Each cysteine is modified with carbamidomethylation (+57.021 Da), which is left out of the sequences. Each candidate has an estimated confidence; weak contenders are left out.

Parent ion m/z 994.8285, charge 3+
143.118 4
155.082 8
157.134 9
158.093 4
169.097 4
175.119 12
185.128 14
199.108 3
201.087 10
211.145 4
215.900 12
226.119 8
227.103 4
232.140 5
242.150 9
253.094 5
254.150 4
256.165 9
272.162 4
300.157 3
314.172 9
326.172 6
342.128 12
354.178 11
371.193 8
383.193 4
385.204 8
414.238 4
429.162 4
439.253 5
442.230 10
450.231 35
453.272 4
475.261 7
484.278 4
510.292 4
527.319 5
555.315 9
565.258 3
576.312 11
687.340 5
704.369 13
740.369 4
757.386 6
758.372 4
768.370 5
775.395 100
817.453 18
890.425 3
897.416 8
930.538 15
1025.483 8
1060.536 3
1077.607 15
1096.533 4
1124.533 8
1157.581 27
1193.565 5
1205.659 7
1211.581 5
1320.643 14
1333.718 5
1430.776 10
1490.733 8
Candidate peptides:
* GLTMLDHEQVSPEDPGAQFLIQTGSVGR 0.99
Chemical formula: C128H204N36O44S
Mass error: +2.8 ppm
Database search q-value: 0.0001
Taxon: Mus musculus
Measured neutral mass: 2981.464 Da
Order not fixed by the main ion series: G1-T3, M4-H7, P12-D14, G16-A17, G24-V26
Annotated peaks:
* 175.12 = y1
* 232.14 = y2
* 475.26 = y5
* 576.31 = y6
* 704.37 = y7
* 817.45 = y8
* 930.54 = y9
* 1077.61 = y10
* 1205.66 = y11
* 1333.72 = y13
* 1430.78 = y14
* 272.16 = b3
* 768.37 = b7
* 897.42 = b8
* 1025.48 = b9
* 1124.53 = b10
* 1211.58 = b11
* 158.09 = y1-NH3
* 687.34 = y7-NH3
* 254.15 = b3-H2O
* 1193.57 = b11-H2O
* 143.12 = a2
* 226.12 = int PGA
* 342.13 = int PED
* 354.18 = int PGAQ
* 429.16 = int SPED
Another precursor seems to contribute: AIAELGIYPAVDPLDSTSR, 2+, precursor 994.52. Ions: b2 185.13, b3 256.17, y4 450.23, b6 555.32, y5 565.26, y7 775.40, y8 890.43, y11 1157.58, y12 1320.64

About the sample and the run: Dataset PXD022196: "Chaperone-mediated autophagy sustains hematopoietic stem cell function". Sample origin: Mus musculus. Peptides were produced with trypsin as the protease.